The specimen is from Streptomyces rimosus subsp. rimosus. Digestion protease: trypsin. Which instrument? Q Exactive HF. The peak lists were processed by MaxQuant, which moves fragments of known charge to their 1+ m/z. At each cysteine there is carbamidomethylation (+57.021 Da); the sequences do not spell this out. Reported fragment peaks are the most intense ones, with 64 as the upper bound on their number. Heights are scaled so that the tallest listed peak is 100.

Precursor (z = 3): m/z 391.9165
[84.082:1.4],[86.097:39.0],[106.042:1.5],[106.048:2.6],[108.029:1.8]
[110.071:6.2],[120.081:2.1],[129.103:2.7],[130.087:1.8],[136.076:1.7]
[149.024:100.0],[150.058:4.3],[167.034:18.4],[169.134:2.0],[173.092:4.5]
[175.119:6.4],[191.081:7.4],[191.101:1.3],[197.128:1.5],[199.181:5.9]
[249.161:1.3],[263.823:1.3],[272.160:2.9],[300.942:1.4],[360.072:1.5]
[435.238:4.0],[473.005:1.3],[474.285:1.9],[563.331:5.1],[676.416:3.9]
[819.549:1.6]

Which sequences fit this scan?
LITAVIKPYR
How sure: almost certain, 99%

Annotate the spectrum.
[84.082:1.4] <K-NH3 immonium>,[86.097:39.0] <L/I immonium>,[106.042:1.5] <unassigned>,[106.048:2.6] <unassigned>,[108.029:1.8] <unassigned>
[110.071:6.2] <unassigned>,[120.081:2.1] <unassigned>,[129.103:2.7] <unassigned>,[130.087:1.8] <unassigned>,[136.076:1.7] <Y immonium>
[149.024:100.0] <unassigned>,[150.058:4.3] <unassigned>,[167.034:18.4] <unassigned>,[169.134:2.0] <unassigned>,[173.092:4.5] <unassigned>
[175.119:6.4] <y1>,[191.081:7.4] <unassigned>,[191.101:1.3] <unassigned>,[197.128:1.5] <unassigned>,[199.181:5.9] <a2>
[249.161:1.3] <unassigned>,[263.823:1.3] <unassigned>,[272.160:2.9] <int TAV>,[300.942:1.4] <unassigned>,[360.072:1.5] <unassigned>
[435.238:4.0] <y3>,[473.005:1.3] <unassigned>,[474.285:1.9] <y8 2+>,[563.331:5.1] <y4>,[676.416:3.9] <y5>
[819.549:1.6] <unassigned>

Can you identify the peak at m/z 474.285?
Ion y8 2+ is the peak at m/z 474.285: the last 8 residues (TAVIKPYR), charge 2+.

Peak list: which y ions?
y1, y3, y4, y5 and y8.

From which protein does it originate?
Nitrogen regulatory protein P-II (glnB, A0ABY3Z2K7), residues 3 to 12.

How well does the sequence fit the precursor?
Theory gives m/z 391.9167; the error is then -0.4 ppm.